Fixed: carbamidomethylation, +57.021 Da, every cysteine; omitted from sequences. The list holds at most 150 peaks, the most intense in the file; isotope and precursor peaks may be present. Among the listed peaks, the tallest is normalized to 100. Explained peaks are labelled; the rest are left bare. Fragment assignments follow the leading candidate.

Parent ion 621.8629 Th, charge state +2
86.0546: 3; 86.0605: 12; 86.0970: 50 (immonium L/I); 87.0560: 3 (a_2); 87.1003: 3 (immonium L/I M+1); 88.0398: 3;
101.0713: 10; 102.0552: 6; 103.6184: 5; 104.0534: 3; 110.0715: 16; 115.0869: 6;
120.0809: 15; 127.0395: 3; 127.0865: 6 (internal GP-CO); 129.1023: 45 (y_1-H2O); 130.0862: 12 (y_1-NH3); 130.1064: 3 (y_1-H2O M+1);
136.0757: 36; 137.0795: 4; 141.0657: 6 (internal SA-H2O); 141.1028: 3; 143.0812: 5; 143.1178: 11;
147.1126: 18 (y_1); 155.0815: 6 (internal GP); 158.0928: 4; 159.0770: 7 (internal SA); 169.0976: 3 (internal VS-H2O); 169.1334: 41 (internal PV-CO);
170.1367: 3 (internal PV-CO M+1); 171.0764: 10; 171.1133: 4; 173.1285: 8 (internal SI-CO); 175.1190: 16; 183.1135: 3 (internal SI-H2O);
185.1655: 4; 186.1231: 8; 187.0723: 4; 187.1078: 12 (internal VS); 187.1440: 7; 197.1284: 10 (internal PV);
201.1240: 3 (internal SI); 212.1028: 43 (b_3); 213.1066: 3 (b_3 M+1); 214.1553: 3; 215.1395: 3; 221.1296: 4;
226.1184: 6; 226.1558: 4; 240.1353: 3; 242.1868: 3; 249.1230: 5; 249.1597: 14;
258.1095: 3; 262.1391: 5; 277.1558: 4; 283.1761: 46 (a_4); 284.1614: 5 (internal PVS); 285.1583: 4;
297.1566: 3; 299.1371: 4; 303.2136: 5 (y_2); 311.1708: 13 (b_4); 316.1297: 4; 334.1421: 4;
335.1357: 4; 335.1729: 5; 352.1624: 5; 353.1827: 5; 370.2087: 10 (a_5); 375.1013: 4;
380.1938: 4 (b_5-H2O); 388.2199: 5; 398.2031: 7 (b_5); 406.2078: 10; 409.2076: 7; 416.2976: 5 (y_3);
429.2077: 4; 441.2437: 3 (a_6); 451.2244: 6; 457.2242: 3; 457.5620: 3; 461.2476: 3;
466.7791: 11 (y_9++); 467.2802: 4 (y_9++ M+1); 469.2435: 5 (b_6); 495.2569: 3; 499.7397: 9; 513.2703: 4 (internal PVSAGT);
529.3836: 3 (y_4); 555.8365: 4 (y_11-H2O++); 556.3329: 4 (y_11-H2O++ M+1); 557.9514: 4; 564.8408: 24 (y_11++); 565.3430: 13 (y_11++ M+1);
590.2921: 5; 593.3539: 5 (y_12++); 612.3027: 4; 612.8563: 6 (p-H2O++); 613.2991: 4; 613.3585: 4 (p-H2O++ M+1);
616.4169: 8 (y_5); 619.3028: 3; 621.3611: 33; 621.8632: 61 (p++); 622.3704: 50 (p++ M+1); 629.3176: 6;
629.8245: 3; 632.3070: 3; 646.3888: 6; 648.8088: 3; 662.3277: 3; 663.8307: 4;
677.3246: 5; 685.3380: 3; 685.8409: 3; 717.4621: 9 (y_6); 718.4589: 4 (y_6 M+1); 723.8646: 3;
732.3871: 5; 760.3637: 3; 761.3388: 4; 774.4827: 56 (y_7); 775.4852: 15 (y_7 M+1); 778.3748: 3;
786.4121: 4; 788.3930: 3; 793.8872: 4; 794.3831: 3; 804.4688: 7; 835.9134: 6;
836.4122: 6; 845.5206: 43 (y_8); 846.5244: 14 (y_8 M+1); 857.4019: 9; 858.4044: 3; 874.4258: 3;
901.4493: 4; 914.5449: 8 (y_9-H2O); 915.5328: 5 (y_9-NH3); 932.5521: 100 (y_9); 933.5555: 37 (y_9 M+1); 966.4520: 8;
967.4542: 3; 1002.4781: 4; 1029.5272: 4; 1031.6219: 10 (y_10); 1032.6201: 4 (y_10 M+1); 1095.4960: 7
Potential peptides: {"GGPVSAGTSILRK": 0.99}
Mods: none | Calculated monoisotopic mass: 1241.7092 Da | Matched intensity: 62% | Bonds covered: 12 of 12 | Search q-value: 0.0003 | Source protein: Keratin, type II cytoskeletal 79 (KRT79, Q5XKE5) | Organism: Homo sapiens | Order not shown by the fragments: none

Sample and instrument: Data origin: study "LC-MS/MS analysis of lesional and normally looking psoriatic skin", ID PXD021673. The sample derives from Homo sapiens. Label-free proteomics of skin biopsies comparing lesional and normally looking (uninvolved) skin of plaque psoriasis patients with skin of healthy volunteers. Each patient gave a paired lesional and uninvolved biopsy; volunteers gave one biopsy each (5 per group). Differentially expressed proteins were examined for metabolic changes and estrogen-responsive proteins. Recorded for this sample: material: healthy skin; clinical group: healthy volunteer. The digest was prepared with trypsin. Peptides were fragmented with HCD and the spectra were recorded on Q Exactive.